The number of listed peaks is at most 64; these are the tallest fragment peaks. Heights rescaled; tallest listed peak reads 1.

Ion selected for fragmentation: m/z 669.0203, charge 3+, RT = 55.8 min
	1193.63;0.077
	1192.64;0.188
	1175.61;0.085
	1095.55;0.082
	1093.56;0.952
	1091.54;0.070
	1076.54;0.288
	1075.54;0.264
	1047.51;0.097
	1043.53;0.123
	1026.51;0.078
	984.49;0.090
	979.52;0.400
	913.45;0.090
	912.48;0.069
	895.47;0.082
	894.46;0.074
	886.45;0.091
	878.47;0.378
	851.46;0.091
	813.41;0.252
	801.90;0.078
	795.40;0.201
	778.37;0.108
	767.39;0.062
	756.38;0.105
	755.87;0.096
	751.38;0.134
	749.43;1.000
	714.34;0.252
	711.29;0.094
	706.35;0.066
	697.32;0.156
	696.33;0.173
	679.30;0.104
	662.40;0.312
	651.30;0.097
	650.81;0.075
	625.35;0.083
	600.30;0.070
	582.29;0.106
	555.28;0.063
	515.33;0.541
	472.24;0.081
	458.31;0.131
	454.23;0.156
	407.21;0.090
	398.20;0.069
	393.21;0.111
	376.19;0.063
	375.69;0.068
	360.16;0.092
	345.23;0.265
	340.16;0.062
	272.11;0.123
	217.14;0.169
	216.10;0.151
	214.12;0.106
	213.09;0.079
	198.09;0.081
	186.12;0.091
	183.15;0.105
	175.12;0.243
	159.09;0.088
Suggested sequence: EDKVQNVVNTESFGIGIR
Certainty: probable
Calculated monoisotopic mass: 2004.0276 Da
Matched intensity: 72%
Bonds covered: 13 of 17
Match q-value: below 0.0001
Observed mass: 2004.039 Da
Order not shown by the fragments: E1-V4, G16-I17
Ion assignments: 175.12 (y1+) | 345.23 (y3+) | 458.31 (y4+) | 515.33 (y5+) | 662.40 (y6+) | 749.43 (y7+) | 878.47 (y8+) | 979.52 (y9+) | 1093.56 (y10+) | 1192.64 (y11+) | 472.24 (b4+) | 600.30 (b5+) | 714.34 (b6+) | 813.41 (b7+) | 407.21 (b7++) | 912.48 (b8+) | 1026.51 (b9+) | 1075.54 (y10-H2O+) | 1076.54 (y10-NH3+) | 1175.61 (y11-NH3+) | 454.23 (b4-H2O+) | 582.29 (b5-H2O+) | 696.33 (b6-H2O+) | 697.32 (b6-NH3+) | 795.40 (b7-H2O+) | 398.20 (b7-H2O++) | 894.46 (b8-H2O+) | 555.28 (b10-H2O++) | 186.12 (NV-CO internal) | 198.09 (NT-H2O internal) | 214.12 (NV internal) | 216.10 (NT internal) | 895.47 (b8-H2O+ isotope)

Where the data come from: Species of origin: Maribacter sp. MAR_2009_72. Conditions of this sample: strain: MAR_2009_72 (DSM 29384); material: cells; medium: HaHa_100V with 0.3 g/L casamino acids; treatment: galactose; dose: 2 g/L; time: harvest at OD600 0.25. Digestion enzyme: trypsin. Instrument: Q Exactive HF, HCD.